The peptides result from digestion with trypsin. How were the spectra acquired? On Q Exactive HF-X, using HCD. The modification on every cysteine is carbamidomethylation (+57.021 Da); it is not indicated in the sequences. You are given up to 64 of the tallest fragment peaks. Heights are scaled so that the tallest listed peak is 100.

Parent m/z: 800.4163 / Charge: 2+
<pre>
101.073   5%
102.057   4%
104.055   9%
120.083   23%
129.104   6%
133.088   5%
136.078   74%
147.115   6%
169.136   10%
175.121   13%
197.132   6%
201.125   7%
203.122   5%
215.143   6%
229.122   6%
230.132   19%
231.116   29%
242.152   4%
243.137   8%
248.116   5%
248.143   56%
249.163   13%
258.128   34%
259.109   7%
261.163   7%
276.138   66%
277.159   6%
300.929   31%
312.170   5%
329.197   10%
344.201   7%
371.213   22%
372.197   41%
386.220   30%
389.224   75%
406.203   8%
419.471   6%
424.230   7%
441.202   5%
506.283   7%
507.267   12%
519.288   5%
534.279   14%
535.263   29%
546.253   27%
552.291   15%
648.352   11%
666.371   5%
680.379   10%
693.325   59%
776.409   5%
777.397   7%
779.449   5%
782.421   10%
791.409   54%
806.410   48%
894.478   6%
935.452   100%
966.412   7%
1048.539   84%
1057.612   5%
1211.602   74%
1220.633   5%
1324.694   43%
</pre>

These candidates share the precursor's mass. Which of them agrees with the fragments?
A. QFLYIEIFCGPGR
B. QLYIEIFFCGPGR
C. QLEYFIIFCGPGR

A - QFLYIEIFCGPGR.

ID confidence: 0.99
Fragment matches:
- 101.073: a1
- 102.057: immonium E
- 120.083: immonium F
- 136.078: immonium Y
- 175.121: y1
- 215.143: internal IE-CO
- 243.137: internal IE
- 248.143: a2
- 249.163: internal LY-CO
- 258.128: b2-H2O
- 259.109: b2-NH3
- 261.163: internal FL
- 276.138: b2
- 277.159: internal LY
- 312.170: y3-NH3
- 329.197: y3
- 371.213: b3-H2O
- 372.197: b3-NH3
- 386.220: y4
- 389.224: b3
- 406.203: internal YIE
- 424.230: internal FLY
- 519.288: internal LYIE
- 534.279: b4-H2O
- 535.263: b4-NH3
- 546.253: y5
- 552.291: b4
- 648.352: b5-NH3
- 693.325: y6
- 776.409: b6-H2O
- 777.397: b6-NH3
- 791.409: precursor-H2O²⁺
- 806.410: y7
- 935.452: y8
- 1048.539: y9
- 1211.602: y10
- 1324.694: y11